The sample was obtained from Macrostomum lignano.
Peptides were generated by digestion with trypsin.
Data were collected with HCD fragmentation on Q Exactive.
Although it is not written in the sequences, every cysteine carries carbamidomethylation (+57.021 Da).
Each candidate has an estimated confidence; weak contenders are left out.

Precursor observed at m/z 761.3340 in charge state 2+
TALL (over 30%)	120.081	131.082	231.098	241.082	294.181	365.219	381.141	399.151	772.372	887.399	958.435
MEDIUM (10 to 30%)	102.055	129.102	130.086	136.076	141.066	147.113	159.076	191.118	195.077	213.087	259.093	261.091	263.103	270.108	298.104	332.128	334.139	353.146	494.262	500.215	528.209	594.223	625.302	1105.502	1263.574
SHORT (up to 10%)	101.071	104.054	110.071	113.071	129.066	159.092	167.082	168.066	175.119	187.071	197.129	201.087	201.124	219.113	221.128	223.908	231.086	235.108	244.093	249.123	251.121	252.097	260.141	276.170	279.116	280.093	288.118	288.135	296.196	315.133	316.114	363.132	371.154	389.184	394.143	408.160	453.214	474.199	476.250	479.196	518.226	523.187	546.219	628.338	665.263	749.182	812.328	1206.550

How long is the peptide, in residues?
Number of residues: 13.

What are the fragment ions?
147.113  y1 +K
294.181  y2 +F
365.219  y3 +A
494.262  y4 +E
625.302  y5 +M
772.372  y6 +F
887.399  y7 +D
958.435  y8 +A
1105.502  y9 +F
1206.550  y10 +T
1263.574  y11 +G
259.093  b2 +EE
316.114  b3 +G
129.102  y1-H2O
130.086  y1-NH3
276.170  y2-H2O
476.250  y4-H2O
241.082  b2-H2O
298.104  b3-H2O
399.151  b4-H2O
546.219  b5-H2O
102.055  a1
231.098  a2
288.118  a3
131.082  internal GT-CO
141.066  internal GT-H2O
159.076  internal GT
187.071  internal EG
191.118  internal FA-CO
201.087  internal EA
219.113  internal FA
221.128  internal TF-CO
235.108  internal DF-CO
249.123  internal TF
251.121  internal FM-CO
261.091  internal ME
263.103  internal DF
279.116  internal FM
332.128  internal MEA
334.139  internal FAD
394.143  internal DFM
408.160  internal FME
479.196  internal FMEA
523.187  internal DFME
104.054  M immonium
120.081  F immonium

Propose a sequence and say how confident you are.
EEGTFADFMEAFK 99%

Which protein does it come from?
EF-hand domain-containing protein (A0A1I8JSD6), residues 5 to 17; number of other genes with the same peptide: 6.

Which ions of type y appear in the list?
y1, y2, y3, y4, y5, y6, y7, y8, y9, y10 and y11.